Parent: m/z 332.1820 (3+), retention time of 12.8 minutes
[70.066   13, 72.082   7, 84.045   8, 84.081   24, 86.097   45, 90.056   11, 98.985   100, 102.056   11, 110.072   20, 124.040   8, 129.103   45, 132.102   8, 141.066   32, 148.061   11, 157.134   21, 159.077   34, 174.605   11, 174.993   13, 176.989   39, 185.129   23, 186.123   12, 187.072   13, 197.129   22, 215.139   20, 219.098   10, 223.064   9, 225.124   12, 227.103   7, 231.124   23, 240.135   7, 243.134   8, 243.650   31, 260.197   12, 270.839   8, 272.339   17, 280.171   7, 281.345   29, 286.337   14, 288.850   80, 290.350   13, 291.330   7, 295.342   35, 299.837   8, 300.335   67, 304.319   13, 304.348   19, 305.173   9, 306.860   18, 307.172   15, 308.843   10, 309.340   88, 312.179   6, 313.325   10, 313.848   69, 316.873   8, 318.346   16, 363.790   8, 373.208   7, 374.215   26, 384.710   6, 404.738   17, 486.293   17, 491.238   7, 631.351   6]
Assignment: GEGKHPEKL
How sure: 98%
PTMs: none | Formula: C43H71N13O14 | Monoisotopic mass: 993.5243 Da | Error: -0.2 ppm | Explained intensity: 20% | Bonds covered: 5 of 8 | Neutral mass: 993.524 Da | Stretches of unproven order: G1-E2, G3-K4, P6-E7
Peak identities: y1 132.102, y2 260.197, y4 486.293, y4++ 243.650, y5++ 312.179, y7++ 404.738, b2 187.072, b5-H2O 491.238, a2 159.077, Imm-P 70.066, Imm-E-H2O 84.045, Imm-K-NH3 84.081, Imm-L/I 86.097, Imm-E 102.056, Imm-H 110.072

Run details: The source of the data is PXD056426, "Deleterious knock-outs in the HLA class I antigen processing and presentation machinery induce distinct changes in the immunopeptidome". The sample is from Homo sapiens. Sample details: strain: HAP1; material: cultured cells; extract: HLA class I immunopeptides (W6/32 immunoprecipitation). The peptides under study were measured in the absence of a protease digestion step. MS/MS on Q Exactive HF, fragmentation by HCD.